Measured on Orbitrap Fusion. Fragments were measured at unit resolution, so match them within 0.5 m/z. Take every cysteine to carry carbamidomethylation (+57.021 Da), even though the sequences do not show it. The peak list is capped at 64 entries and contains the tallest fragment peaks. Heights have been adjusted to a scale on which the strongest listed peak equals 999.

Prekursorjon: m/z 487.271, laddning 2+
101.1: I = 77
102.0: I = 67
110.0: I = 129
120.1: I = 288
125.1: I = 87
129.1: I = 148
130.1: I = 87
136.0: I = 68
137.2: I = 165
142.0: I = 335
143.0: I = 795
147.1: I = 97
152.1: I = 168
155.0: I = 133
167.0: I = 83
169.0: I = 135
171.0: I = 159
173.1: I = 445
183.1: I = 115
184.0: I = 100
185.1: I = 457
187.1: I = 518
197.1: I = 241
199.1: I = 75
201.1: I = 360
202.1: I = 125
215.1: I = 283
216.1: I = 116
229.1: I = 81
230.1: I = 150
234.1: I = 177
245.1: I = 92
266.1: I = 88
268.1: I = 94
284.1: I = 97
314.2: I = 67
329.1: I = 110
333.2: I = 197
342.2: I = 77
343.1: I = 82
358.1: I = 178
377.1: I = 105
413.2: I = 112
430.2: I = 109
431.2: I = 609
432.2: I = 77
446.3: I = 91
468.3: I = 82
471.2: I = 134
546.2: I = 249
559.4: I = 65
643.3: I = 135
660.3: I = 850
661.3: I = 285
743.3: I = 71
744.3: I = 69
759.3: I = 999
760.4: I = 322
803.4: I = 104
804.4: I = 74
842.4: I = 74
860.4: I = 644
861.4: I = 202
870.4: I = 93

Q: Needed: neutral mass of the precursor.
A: From (m/z − 1.00728) × 2 we get 972.527 Da.

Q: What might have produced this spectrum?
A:
- LTVNDFVR(+10.01), confident

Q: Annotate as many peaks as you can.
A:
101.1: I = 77 unassigned
102.0: I = 67 unassigned
110.0: I = 129 unassigned
120.1: I = 288 F immonium
125.1: I = 87 unassigned
129.1: I = 148 unassigned
130.1: I = 87 unassigned
136.0: I = 68 unassigned
137.2: I = 165 unassigned
142.0: I = 335 unassigned
143.0: I = 795 unassigned
147.1: I = 97 unassigned
152.1: I = 168 unassigned
155.0: I = 133 unassigned
167.0: I = 83 y1-H2O
169.0: I = 135 unassigned
171.0: I = 159 unassigned
173.1: I = 445 unassigned
183.1: I = 115 unassigned
184.0: I = 100 unassigned
185.1: I = 457 y1
187.1: I = 518 a2
197.1: I = 241 b2-H2O
199.1: I = 75 unassigned
201.1: I = 360 unassigned
202.1: I = 125 unassigned
215.1: I = 283 b2
216.1: I = 116 unassigned
229.1: I = 81 unassigned
230.1: I = 150 unassigned
234.1: I = 177 unassigned
245.1: I = 92 unassigned
266.1: I = 88 y2-H2O
268.1: I = 94 unassigned
284.1: I = 97 y2
314.2: I = 67 b3
329.1: I = 110 unassigned
333.2: I = 197 unassigned
342.2: I = 77 unassigned
343.1: I = 82 unassigned
358.1: I = 178 unassigned
377.1: I = 105 unassigned
413.2: I = 112 y3-H2O
430.2: I = 109 unassigned
431.2: I = 609 y3
432.2: I = 77 y3 isotope
446.3: I = 91 unassigned
468.3: I = 82 unassigned
471.2: I = 134 unassigned
546.2: I = 249 y4
559.4: I = 65 unassigned
643.3: I = 135 y5-NH3
660.3: I = 850 y5
661.3: I = 285 y5 isotope
743.3: I = 71 unassigned
744.3: I = 69 unassigned
759.3: I = 999 y6
760.4: I = 322 y6 isotope
803.4: I = 104 unassigned
804.4: I = 74 unassigned
842.4: I = 74 y7-H2O
860.4: I = 644 y7
861.4: I = 202 y7 isotope
870.4: I = 93 unassigned

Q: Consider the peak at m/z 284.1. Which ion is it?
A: The ion y2 gives the peak at m/z 284.1; it corresponds to the last 2 residues (VR), charge 1+.

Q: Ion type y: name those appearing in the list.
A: y1, y2, y3, y4, y5, y6 and y7.

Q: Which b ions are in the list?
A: b2 and b3.